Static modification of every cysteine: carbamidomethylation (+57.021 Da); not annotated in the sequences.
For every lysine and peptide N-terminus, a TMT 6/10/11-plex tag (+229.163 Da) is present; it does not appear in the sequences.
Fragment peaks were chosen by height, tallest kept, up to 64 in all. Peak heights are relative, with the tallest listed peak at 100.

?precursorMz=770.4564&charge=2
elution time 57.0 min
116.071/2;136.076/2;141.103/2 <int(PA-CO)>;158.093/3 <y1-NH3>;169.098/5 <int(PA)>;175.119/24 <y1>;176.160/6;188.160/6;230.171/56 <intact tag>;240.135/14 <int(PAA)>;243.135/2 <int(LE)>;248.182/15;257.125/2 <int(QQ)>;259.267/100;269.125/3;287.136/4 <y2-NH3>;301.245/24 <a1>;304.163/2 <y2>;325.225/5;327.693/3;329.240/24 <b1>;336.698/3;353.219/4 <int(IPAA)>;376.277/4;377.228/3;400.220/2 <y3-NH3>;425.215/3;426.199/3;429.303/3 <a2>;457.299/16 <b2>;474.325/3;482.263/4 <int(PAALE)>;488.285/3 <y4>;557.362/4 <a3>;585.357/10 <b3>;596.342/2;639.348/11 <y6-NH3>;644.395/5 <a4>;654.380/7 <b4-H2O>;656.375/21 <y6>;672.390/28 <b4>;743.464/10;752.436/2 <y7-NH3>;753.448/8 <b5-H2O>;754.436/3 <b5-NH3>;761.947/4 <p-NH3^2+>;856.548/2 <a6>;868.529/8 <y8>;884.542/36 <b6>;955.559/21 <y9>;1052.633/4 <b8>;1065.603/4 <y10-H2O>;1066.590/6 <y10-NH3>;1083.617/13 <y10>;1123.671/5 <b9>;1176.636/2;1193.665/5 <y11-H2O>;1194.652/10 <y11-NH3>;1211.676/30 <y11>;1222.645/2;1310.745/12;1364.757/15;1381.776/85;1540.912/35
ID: VQQSVIPAALER, probability 99%
Modified residues: only the fixed ones
Theoretical neutral mass: 1538.8983 Da
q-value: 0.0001
Precursor neutral mass: 1538.898 Da
Stretches of unproven order: V5-I6, P7-A8

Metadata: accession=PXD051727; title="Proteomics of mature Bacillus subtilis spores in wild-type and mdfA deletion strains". The biological source of the sample is Bacillus subtilis PY79. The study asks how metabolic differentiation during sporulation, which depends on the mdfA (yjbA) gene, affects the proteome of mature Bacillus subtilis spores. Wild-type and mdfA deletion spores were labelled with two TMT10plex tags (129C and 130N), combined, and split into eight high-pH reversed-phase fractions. The digesting enzyme was trypsin. The peptides were measured on Orbitrap Fusion.